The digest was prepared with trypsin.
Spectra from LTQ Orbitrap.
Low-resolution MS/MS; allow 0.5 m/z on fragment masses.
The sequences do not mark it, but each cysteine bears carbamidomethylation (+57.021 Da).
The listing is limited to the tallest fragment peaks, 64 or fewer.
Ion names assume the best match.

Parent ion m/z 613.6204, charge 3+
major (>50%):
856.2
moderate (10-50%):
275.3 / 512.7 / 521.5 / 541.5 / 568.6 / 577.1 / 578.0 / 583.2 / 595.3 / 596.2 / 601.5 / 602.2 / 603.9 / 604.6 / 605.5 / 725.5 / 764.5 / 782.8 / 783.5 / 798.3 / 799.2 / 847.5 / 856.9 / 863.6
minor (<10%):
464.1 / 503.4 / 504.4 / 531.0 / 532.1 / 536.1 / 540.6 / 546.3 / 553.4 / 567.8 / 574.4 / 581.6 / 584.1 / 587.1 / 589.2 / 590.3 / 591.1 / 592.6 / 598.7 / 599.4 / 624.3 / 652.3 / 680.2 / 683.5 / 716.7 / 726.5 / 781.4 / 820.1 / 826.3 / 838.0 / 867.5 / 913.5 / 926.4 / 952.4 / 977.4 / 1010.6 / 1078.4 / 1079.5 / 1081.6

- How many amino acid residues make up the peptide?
  It contains 15 residues.

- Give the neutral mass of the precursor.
  1837.839 Da; that is (m/z − 1.00728) times 3.

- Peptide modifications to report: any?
  No modifications to list.

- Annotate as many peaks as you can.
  {"275.3": "y2", "624.3": "y5", "826.3": "y7", "913.5": "y8", "521.5": "y9²⁺", "856.2": "y14²⁺", "536.1": "b4", "683.5": "b5", "798.3": "b6", "926.4": "b7", "782.8": "b13²⁺", "781.4": "b6-NH3", "725.5": "y6 or b12²⁺"}

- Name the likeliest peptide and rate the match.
  KDYEFDQSTTSFDKK
Chance of being right: 99%

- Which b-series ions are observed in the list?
  b4, b5, b6, b7 and b13.

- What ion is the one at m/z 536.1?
  For m/z 536.1, the assignment is b4: the first 4 residues (KDYE), charge 1+.

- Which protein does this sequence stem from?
  Medium-chain fatty acid ethyl ester synthase/esterase 2 (EHT1, P38295), residues 114 to 128.